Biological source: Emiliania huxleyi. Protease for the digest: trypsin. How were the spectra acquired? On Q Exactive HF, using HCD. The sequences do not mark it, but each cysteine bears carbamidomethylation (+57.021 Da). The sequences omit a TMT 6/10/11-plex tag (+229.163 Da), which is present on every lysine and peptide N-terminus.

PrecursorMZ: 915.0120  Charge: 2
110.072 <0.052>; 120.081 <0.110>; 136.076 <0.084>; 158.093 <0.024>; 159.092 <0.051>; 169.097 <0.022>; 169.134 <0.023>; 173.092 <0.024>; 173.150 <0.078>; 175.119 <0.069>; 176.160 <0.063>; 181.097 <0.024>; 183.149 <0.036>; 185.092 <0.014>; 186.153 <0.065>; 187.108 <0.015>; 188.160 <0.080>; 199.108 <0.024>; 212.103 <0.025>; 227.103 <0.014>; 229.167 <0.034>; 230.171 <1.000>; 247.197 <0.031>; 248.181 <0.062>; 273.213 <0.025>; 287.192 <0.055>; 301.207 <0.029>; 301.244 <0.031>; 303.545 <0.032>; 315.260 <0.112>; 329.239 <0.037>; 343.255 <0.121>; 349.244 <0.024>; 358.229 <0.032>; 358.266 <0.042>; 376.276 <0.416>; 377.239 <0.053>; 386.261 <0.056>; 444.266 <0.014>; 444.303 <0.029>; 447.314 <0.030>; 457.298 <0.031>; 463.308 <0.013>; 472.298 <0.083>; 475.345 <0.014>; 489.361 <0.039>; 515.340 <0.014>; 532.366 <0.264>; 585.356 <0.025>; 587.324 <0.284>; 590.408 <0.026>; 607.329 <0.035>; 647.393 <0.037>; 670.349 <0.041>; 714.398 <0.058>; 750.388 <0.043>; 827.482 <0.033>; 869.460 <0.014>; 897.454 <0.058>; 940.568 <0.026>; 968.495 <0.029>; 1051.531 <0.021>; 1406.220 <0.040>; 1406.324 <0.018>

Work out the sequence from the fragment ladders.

The precursor, m/z 915.0120 with charge state 2+, has neutral mass 1828.009 Da.

The y ions, taken from the C-terminus, build up from water plus a proton (19.018):
y1 376.276: +357.258 = K(+229.16)
y2 475.345: +99.069 = V
y3 532.366: +57.021 = G
y4 647.393: +115.027 = D
Going from the last y ion to the whole peptide (MH+): 1181.62 = residues left unassigned

The b-ion series, read from the N-terminus, with a start of 1.007 (one proton):
b1 343.255: +342.248 = L/I with the terminal +229.16
b2 472.298: +129.043 = E
b3 587.324: +115.026 = D
b4 750.388: +163.064 = Y
b5 897.454: +147.066 = F
b6 968.495: +71.041 = A

Across the two ladders, b 968.495 to the complement of y 647.393: 214.14 = a gap, perhaps L/I + T

Combined: LEDYFA(214.14 Da)DGVK. These steps give only the mass of each gap. Leu and Ile weigh the same, so both are written L.

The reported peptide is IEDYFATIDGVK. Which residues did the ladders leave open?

TI accounts for the 214.14 gap (calc. 214.132).
Calculated mass 1828.002 Da; observed 1828.009 Da.

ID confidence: 99%
Assignments:
ion	m/z
y1	376.276
y2	475.345
y3	532.366
y4	647.393
b1	343.255
b2	472.298
b3	587.324
b4	750.388
b5	897.454
b6	968.495
y1-H2O	358.266
y3-NH3	515.340
b7-H2O	1051.531
a1	315.260
a2	444.303
a5	869.460
imm. F	120.081
imm. Y	136.076
intact tag	230.171